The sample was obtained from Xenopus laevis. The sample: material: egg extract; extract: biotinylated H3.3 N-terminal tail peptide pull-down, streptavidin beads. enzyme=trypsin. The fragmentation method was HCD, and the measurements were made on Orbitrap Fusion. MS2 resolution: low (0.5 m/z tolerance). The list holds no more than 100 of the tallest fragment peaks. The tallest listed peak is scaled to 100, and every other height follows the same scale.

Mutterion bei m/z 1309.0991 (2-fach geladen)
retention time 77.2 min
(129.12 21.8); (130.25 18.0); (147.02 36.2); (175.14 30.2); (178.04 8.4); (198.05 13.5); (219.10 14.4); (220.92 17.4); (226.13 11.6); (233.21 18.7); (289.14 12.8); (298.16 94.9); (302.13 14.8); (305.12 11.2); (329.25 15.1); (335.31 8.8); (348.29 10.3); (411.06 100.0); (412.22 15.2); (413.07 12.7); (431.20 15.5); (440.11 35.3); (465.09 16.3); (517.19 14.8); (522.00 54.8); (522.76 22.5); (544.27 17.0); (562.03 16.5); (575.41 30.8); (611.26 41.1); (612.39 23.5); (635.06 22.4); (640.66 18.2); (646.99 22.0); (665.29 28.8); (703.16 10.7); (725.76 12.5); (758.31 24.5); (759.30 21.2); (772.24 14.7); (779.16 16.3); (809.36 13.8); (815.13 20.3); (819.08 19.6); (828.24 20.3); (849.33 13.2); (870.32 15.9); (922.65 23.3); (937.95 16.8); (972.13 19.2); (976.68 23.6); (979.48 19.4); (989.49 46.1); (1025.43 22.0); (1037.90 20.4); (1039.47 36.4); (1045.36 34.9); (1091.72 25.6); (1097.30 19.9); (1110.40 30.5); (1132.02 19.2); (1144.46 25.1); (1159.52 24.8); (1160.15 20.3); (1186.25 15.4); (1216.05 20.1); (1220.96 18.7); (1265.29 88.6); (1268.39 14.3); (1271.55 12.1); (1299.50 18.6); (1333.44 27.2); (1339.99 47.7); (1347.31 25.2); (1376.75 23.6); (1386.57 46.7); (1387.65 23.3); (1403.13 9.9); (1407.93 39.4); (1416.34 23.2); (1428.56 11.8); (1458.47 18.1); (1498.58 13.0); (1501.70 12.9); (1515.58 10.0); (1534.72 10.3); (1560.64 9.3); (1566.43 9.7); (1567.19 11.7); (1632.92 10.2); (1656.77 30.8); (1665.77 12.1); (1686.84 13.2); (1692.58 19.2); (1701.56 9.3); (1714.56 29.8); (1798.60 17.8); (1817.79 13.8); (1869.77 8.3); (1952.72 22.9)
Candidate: not identified